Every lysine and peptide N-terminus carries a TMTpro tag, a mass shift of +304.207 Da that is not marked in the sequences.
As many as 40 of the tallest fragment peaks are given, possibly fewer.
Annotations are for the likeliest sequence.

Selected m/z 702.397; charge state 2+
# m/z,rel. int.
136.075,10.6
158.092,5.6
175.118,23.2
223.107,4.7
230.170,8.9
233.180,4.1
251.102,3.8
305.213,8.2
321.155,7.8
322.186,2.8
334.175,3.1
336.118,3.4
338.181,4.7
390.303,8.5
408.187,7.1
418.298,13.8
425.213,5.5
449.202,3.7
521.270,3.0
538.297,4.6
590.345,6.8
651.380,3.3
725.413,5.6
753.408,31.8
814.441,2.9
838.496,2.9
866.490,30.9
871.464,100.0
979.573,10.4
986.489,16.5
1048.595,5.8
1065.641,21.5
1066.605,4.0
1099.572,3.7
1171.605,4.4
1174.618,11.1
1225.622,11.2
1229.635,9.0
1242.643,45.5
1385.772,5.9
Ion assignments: 175.118 (y1) | 338.181 (y2) | 425.213 (y3) | 538.297 (y4) | 651.380 (y5) | 814.441 (y6) | 871.464 (y7) | 986.489 (y8) | 418.298 (b1) | 590.345 (b3) | 753.408 (b4) | 866.490 (b5) | 979.573 (b6) | 1066.605 (b7) | 158.092 (y1-NH3) | 321.155 (y2-NH3) | 408.187 (y3-NH3) | 521.270 (y4-NH3) | 1048.595 (b7-H2O) | 390.303 (a1) | 725.413 (a4) | 838.496 (a5) | 223.107 (internal SY-CO) | 251.102 (internal SY) | 334.175 (internal GYI) | 336.118 (internal DGY) | 449.202 (internal DGYI) | 136.075 (imm Y) | 305.213 (cleaved tag)
Peptide: IDGYIISYR
Probability: 99%
Modified residues: only the fixed ones; Molecular formula: C59[13C]7H103N13[15N]2O18; Theoretical neutral mass: 1402.7781 Da; Matched intensity: 73%; Cleavages seen: 8 of 8; Neutral mass: 1402.779 Da

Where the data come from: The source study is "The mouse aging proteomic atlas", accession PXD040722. Taxonomy: Mus musculus. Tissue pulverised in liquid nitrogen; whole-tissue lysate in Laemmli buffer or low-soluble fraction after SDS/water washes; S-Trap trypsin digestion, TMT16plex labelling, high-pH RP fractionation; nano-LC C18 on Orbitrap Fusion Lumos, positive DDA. Sample details: strain: C57BL/6J; genotype: wild type; mixed in run: ages 6, 15, 24 and 30 months. The protease here was trypsin. Which instrument? Orbitrap Fusion Lumos.